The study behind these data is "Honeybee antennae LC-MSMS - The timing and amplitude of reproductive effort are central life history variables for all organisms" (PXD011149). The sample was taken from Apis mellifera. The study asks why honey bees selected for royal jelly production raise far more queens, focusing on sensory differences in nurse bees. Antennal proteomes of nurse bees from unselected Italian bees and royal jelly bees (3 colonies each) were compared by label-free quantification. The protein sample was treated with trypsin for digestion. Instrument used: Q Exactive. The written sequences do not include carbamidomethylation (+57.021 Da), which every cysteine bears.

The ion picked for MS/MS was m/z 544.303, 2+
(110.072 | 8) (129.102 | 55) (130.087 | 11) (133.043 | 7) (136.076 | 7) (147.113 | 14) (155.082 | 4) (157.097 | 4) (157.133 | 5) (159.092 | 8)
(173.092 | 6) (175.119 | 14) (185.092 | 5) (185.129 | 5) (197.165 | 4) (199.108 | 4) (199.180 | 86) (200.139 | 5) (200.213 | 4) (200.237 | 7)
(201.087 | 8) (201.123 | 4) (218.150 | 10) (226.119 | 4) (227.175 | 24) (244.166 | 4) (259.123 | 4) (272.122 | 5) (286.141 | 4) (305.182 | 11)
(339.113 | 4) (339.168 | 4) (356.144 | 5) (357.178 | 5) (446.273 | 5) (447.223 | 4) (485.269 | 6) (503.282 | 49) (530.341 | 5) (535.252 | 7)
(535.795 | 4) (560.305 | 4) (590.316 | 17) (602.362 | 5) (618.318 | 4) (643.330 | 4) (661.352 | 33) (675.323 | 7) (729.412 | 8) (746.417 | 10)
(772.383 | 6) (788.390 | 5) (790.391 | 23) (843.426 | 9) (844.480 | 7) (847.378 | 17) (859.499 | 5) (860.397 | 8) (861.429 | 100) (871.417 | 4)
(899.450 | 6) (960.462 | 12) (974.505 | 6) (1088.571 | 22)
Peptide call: LIAEASPTSAK, secure
Formula: C47H82N12O17
Theoretical neutral mass: 1086.5921 Da
Intensity explained: 69%
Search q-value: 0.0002
Protein's organism: Apis mellifera
Measured neutral mass: 1086.591 Da
Explained peaks: 147.113 y1; 218.150 y2; 305.182 y3; 503.282 y5; 590.316 y6; 661.352 y7; 790.391 y8; 861.429 y9; 974.505 y10; 227.175 b2; 129.102 y1-H2O; 130.087 y1-NH3; 200.139 y2-H2O; 201.123 y2-NH3; 485.269 y5-H2O; 772.383 y8-H2O; 843.426 y9-H2O; 199.180 a2; 535.795 precursor-NH3²⁺; 157.097 internal SP-CO; 157.133 internal IA-CO; 173.092 internal AE-CO; 185.092 internal SP; 185.129 internal IA; 199.108 internal PT; 201.087 internal AE; 272.122 internal AEA; 286.141 internal SPT; 357.178 internal ASPT
Apparently also in the isolation window: KLGDDLNDAK, 2+, precursor 544.78. Ions: 560.305 y5; 847.378 y8; 871.417 b8; 960.462 y9